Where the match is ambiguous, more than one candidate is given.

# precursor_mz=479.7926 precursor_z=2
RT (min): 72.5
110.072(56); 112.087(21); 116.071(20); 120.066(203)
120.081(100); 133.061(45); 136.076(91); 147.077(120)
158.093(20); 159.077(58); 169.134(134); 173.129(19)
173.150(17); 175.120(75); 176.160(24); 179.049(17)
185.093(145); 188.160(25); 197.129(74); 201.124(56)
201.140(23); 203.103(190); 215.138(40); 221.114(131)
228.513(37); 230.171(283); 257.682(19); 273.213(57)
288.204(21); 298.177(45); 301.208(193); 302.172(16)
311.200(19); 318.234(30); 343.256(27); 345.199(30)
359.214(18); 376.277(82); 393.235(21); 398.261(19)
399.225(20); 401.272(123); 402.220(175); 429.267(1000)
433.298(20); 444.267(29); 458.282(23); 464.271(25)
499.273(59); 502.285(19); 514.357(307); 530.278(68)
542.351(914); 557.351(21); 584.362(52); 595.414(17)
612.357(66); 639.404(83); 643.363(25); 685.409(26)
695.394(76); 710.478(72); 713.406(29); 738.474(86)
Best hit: [TMT6plex]-AQIPVTT (firm)
Mods: a TMT 6/10/11-plex tag on the N-terminus
Mass error: +0.9 ppm
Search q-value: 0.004
Source protein: Acetolactate synthase catalytic subunit, mitochondrial (ILV2, P07342)
Taxon: Saccharomyces cerevisiae
Peptide ends: one end was not made by the enzyme
Interpreted peaks: 120.066 (y1+) | 169.134 (int(PV-CO)) | 173.129 (int(VT-CO)) | 197.129 (int(PV)) | 201.124 (int(VT)) | 203.103 (y2-H2O+) | 221.114 (y2+) | 230.171 (whole tag) | 273.213 (a1+) | 298.177 (int(PVT)) | 301.208 (b1+) | 302.172 (y3-H2O+) | 399.225 (y4-H2O+) | 401.272 (a2+) | 429.267 (b2+) | 514.357 (a3+) | 542.351 (b3+) | 639.404 (b4+) | 710.478 (a5+) | 738.474 (b5+)

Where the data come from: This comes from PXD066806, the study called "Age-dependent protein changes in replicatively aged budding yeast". The sample analysed here came from Saccharomyces cerevisiae. Conditions of this sample: strain: BY4743 (diploid); material: isolated nuclei. Proteins were cut into peptides with trypsin. The instrument in this experiment was Q Exactive.